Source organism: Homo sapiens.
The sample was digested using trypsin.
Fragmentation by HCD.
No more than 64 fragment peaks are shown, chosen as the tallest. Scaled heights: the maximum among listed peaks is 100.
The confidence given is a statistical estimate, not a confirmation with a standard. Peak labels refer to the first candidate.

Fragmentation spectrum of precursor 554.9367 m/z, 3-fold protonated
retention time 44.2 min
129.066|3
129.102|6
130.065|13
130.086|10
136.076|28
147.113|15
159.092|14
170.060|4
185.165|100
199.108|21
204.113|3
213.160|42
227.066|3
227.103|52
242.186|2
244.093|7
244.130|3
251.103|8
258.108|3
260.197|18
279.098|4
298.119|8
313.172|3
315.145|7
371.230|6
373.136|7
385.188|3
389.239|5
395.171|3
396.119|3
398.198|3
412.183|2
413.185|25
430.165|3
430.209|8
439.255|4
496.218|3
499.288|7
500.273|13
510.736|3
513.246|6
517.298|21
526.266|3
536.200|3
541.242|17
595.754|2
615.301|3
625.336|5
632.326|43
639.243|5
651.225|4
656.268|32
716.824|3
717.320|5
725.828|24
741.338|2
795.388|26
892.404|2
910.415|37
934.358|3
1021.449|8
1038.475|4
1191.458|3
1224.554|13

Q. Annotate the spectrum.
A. 147.11 y1 +K, 260.20 y2 +I, 389.24 y3 +E, 517.30 y4 +Q, 632.33 y5 +D, 795.39 y6 +Y, 398.20 y6 2+, 910.42 y7 +D, 1038.48 y8 +Q, 1224.55 y9 +W, 725.83 y11 2+ +PE, 213.16 b2 +IV, 439.26 b4 +PE, 625.34 b5 +W, 129.10 y1-H2O, 130.09 y1-NH3, 242.19 y2-H2O, 371.23 y3-H2O, 499.29 y4-H2O, 500.27 y4-NH3, 615.30 y5-NH3, 892.40 y7-H2O, 1021.45 y8-NH3, 510.74 y8-H2O 2+, 716.82 y11-H2O 2+, 717.32 y11-NH3 2+, 185.17 a2, 199.11 int PE-CO, 227.10 int PE, 244.09 int QD, 251.10 int DY-CO, 258.11 int QE, 279.10 int DY, 315.15 int WQ, 373.14 int DQE, 395.17 int PEW-H2O, 413.19 int PEW, 536.20 int YDQE, 541.24 int PEWQ, 656.27 int PEWQD, 136.08 imm(Y), 159.09 imm(W)

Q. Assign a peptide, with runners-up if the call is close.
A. IVPEWQDYDQEIK (0.99)

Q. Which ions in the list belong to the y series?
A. y1, y2, y3, y4, y5, y6, y7, y8, y9 and y11.